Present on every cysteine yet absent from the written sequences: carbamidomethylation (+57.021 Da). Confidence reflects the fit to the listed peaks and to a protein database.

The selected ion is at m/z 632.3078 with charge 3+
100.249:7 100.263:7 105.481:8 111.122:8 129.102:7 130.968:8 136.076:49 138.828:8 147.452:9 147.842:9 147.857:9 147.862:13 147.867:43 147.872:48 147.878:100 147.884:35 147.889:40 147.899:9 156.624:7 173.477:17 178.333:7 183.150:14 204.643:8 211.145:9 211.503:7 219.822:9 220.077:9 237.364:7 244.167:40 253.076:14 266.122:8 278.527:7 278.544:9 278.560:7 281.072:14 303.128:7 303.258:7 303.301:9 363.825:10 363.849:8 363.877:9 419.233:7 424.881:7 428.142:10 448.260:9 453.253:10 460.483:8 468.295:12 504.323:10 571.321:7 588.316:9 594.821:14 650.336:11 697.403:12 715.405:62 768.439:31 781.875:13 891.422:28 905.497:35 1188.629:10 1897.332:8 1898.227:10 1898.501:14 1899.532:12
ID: IGYEDEPWHATQPVPR [probable, 90%]
PTMs: none
Molecular formula: C86H123N23O26
Explained intensity: 21%
Backbone bonds with an ion: 6 of 15
From protein: Peptidase, U32 family (DVU_3314, Q725W1)
Location: 337-352
Observed mass: 1893.902 Da
Peak assignments: 468.295 = y4, 697.403 = y6, 768.439 = y7, 905.497 = y8, 453.253 = y8²⁺, 1188.629 = y10, 594.821 = y10²⁺, 891.422 = y15²⁺, 650.336 = y11-H2O²⁺, 136.076 = imm. Y

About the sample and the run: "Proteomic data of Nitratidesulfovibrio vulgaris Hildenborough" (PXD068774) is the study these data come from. organism=Nitratidesulfovibrio vulgaris str. Hildenborough. Recorded for this sample: strain: Hildenborough DSM 644; material: whole cell pellet; treatment: no sulfamethoxazole; dose: 0 µM; medium: hydrogen, acetate, sulfate; time: day 31, late stationary phase; extract: tryptic digest of crude extract. Digest: trypsin. Instrument used: Orbitrap Fusion. Fragmentation used: HCD.